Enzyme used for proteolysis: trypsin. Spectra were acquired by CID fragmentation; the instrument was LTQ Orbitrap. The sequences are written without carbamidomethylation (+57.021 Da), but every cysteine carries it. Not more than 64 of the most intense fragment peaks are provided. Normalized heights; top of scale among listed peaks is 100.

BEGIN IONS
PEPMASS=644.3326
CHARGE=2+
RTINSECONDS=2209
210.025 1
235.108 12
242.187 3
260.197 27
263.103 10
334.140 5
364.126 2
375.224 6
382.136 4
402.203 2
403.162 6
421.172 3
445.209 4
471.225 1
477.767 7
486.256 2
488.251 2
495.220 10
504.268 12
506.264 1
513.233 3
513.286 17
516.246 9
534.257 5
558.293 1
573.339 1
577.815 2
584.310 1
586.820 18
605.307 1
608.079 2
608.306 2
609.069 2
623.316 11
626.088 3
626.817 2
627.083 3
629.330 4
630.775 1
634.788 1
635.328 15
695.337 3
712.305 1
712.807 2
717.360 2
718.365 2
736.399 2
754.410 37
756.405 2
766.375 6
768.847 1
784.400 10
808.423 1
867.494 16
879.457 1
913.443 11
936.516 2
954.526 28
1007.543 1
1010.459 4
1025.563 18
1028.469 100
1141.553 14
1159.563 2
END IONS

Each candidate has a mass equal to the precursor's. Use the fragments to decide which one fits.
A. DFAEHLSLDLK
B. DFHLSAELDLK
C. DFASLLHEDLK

C = DFASLLHEDLK. b and y ions matched to peaks: 12 for A, 9 for B and 18 for C.

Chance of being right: 0.99
Assignments:
y2	260.197
y3	375.224
y4	504.268
y6	754.410
y7	867.494
y8	954.526
y8(2+)	477.767
y9	1025.563
y9(2+)	513.286
y10(2+)	586.820
b2	263.103
b3	334.140
b4	421.172
b5	534.257
b7	784.400
b8	913.443
b9	1028.469
b10	1141.553
y2-H2O	242.187
y4-H2O	486.256
y5-H2O	623.316
y6-H2O	736.399
y8-H2O	936.516
y10-H2O(2+)	577.815
b4-H2O	403.162
b5-H2O	516.246
b6-H2O	629.330
b9-H2O	1010.459
a2	235.108
a5	506.264
a7	756.405
precursor-H2O(2+)	635.328
internal HED-H2O	364.126
internal HED	382.136
internal LHED	495.220